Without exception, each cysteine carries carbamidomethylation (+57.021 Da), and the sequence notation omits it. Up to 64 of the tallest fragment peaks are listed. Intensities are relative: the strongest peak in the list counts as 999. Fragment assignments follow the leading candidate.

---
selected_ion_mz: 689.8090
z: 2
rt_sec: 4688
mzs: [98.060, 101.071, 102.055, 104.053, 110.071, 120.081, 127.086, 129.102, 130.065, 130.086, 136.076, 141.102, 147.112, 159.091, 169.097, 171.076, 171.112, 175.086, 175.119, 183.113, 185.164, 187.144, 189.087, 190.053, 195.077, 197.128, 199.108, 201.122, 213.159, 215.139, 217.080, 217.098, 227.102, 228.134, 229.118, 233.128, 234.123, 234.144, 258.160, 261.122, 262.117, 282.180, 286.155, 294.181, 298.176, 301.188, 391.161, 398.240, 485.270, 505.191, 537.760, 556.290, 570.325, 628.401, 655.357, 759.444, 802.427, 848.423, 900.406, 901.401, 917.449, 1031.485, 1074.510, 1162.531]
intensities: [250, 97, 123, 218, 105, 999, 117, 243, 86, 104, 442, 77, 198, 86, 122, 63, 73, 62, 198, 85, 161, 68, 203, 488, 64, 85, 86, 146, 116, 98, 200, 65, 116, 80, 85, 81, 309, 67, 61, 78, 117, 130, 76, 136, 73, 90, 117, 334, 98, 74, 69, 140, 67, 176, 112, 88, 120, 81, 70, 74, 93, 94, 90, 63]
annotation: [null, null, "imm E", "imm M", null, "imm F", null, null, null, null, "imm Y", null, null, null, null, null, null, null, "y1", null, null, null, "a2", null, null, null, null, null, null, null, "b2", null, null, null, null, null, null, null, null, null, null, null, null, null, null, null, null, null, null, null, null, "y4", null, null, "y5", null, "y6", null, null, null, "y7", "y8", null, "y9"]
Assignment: SEMNDFVAFYR
Match confidence: 99%
Competing matches: none close
Formula: C62H87N15O19S | Mass error: +0.8 ppm | Cleavages seen: 7 of 10 | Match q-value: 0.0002 | Organism: Phaeocystis antarctica | Residues whose order the peaks leave open: S1-E2, A8-Y10

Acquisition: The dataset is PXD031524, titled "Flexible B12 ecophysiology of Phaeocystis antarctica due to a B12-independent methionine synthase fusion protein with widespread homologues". The sample derives from Phaeocystis antarctica. Peptides were generated by digestion with trypsin. Data were collected on Q Exactive.